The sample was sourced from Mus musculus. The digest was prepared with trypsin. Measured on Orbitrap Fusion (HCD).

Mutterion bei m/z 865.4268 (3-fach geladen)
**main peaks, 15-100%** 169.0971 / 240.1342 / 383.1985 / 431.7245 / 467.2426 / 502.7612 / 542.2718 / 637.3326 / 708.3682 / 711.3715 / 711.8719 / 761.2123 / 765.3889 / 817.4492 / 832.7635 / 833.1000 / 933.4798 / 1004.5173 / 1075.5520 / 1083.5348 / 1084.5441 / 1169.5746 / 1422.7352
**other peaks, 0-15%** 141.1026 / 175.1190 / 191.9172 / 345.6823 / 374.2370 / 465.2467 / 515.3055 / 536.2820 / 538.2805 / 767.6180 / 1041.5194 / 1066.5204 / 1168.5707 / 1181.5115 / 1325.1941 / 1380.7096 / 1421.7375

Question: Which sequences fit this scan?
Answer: (tmtpro)-C(cam)ATAGPAAAPAAVPC(cam)ELS(ph)PSRR (strong, 95%)

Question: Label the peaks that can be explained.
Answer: 141.1026: int PA-CO, 169.0971: int PA, 175.1190: y1, 240.1342: int PAA, 465.2467: b1, 515.3055: y4, 536.2820: b2, 542.2718: y9-H3PO4²⁺, 637.3326: b3, 708.3682: b4, 711.3715: y13-H3PO4²⁺, 711.8719: y13-H3PO4²⁺ 13C, 765.3889: b5, 832.7635: precursor-H3PO4³⁺, 933.4798: b7, 1004.5173: b8, 1075.5520: b9, 1083.5348: y9-H3PO4, 1084.5441: y9-H3PO4 13C, 1181.5115: y9, 1421.7375: y13-H3PO4, 1422.7352: y13-H3PO4 13C